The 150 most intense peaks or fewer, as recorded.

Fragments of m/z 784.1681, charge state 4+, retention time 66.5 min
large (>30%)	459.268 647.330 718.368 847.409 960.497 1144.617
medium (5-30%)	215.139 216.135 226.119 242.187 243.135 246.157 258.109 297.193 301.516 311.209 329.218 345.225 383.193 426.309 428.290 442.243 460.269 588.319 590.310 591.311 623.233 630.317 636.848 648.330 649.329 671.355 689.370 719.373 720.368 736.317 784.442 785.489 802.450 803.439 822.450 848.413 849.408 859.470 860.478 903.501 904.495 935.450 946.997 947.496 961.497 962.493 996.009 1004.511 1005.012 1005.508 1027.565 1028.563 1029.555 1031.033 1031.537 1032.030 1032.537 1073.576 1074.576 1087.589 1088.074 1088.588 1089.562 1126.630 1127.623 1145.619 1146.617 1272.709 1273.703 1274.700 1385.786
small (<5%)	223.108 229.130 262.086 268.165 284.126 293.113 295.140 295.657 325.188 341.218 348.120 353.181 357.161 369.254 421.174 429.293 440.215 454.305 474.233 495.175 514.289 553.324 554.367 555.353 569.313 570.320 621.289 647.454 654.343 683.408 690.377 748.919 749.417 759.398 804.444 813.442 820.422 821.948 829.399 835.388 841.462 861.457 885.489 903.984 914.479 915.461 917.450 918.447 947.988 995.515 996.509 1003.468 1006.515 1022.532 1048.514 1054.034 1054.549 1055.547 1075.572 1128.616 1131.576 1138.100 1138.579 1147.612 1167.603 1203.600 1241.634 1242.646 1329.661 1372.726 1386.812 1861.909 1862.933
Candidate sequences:
1. SKIVC[+57.0215]TLGPAVDSYEQLKALIEAGMNVAR	confident, 99%
Precursor mass error: +3.9 ppm; Backbone bonds with an ion: 24 of 28; Source protein: Pyruvate kinase (pyk, A0ABY6IF33); Position in protein: 4-32; Organism: Streptomyces peucetius; Observed mass: 3132.643 Da; Stretches of unproven order: S1-K2, S13-Y14, E15-Q16, A28-R29
Peak labels: int(TL) 215.14 | b2 216.14 | int(GPA) 226.12 | y2-NH3 229.13 | int(KI) 242.19 | int(IE) 243.14 | y2 246.16 | int(EQ) 258.11 | int(C[+57.0215]T) 262.09 | int(LGP) 268.17 | int(YE) 293.11 | y5 2+ 295.66 | b3-H2O 311.21 | int(GPAV) 325.19 | b3 329.22 | y3 345.23 | int(PAVD) 383.19 | int(YEQ) 421.17 | int(LKAL) 426.31 | b4 428.29 | b4 isotope 429.29 | y4-NH3 442.24 | y4 459.27 | y4 isotope 460.27 | int(DSYE) 495.18 | b10 2+ 514.29 | b5 588.32 | y5 590.31 | y5 isotope 591.31 | y12 2+ 636.85 | y6 647.33 | y6 isotope 648.33 | y6 2nd isotope 649.33 | b6-H2O 671.36 | b6 689.37 | b6 isotope 690.38 | y7 718.37 | y7 isotope 719.37 | y14-NH3 2+ 748.92 | y14-NH3 2+ isotope 749.42 | b7 802.45 | y15-NH3 2+ 813.44 | y15 2+ 821.95 | y15 2+ isotope 822.45 | y8-H2O 829.40 | b8-H2O 841.46 | y8 847.41 | y8 isotope 848.41 | b8 859.47 | b8 isotope 860.48 | y17 2+ 947.00 | y17 2+ isotope 947.50 | y9 960.50 | y9 isotope 961.50 | y9 2nd isotope 962.49 | b18 2+ 995.52 | y18-NH3 2+ 996.01 | y18-NH3 2+ isotope 996.51 | y18 2+ 1004.51 | y18 2+ isotope 1005.01 | y18 2+ 2nd isotope 1005.51 | b19-NH3 2+ 1022.53 | b10 1027.57 | b10 isotope 1028.56 | b19 2+ 1031.03 | b19 2+ isotope 1031.54 | b19 2+ 2nd isotope 1032.03 | b19 2+ 3rd isotope 1032.54 | y19 2+ 1054.03 | y10 1073.58 | y10 isotope 1074.58 | y10 2nd isotope 1075.57 | b20 2+ 1087.59 | y20 2+ 1089.56 | b11 1126.63 | b11 isotope 1127.62 | y21 2+ 1138.10 | y11 1144.62 | y11 isotope 1145.62 | y11 2nd isotope 1146.62 | y11 3rd isotope 1147.61 | y12 1272.71 | y12 isotope 1273.70 | y12 2nd isotope 1274.70 | b25-NH3 2+ 1329.66 | y13 1385.79 | b17 1861.91

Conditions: This sample is of Streptomyces peucetius subsp. caesius origin. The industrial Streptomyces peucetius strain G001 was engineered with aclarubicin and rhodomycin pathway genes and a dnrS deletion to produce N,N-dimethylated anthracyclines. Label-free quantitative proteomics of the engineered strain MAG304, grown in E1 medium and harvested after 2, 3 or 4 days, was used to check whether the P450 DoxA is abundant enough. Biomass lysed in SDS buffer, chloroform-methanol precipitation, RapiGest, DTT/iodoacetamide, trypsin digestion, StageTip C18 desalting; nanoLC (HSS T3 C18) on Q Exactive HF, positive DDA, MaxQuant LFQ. Digestion was done with trypsin. Run on Q Exactive HF, fragmented with HCD.